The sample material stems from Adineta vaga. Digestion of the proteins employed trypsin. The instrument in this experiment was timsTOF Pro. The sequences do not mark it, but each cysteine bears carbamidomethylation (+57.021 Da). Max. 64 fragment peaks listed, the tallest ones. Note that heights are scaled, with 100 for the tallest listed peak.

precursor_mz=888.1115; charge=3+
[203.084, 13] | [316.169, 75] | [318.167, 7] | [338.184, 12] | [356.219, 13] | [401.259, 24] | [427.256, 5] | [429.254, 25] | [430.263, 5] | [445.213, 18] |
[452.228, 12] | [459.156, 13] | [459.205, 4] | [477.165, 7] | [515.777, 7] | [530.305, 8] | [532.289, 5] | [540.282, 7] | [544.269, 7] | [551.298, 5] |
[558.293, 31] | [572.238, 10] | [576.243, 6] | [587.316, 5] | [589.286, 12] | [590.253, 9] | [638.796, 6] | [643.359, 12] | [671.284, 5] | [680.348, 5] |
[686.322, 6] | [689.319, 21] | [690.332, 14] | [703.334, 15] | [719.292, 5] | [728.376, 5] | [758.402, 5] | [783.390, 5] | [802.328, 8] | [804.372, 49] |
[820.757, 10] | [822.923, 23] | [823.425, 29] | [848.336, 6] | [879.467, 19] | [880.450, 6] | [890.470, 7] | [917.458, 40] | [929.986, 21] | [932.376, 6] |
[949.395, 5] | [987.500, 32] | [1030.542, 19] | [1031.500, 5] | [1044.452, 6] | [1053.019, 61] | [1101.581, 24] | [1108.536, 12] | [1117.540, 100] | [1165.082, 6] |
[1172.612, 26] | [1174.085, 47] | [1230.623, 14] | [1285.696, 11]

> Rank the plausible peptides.
MALIEMDTIEETIAALINTHNYR (high)

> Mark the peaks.
1117.540: y(19)^2, 316.169: b(3), 1053.019: y(18)^2, 804.372: b(7), 1174.085: y(20)^2, 917.458: y(7), 987.500: y(17)^2, 558.293: b(5), 823.425: y(14)^2 iso1, 1172.612: y(10), 429.254: b(4), 401.259: a(4), 1101.581: y(9), 822.923: y(14)^2, 929.986: y(16)^2, 1030.542: y(8), 879.467: y(15)^2, 690.332: y(5), 1230.623: y(21)^2, 356.219: int(LIE), 203.084: b(2), 643.359: y(11)^2, 452.228: y(3), 589.286: y(4), 1108.536: y(19)-H2O^2, 338.184: y(2), 1285.696: y(11), 820.757: y(21)^3, 477.165: int(EMDT), 515.777: y(8)^2, 540.282: b(5)-H2O, 1165.082: y(20)-H2O^2, 758.402: y(13)^2, 427.256: int(ALIE), 551.298: y(9)^2, 459.205: int(DTIE)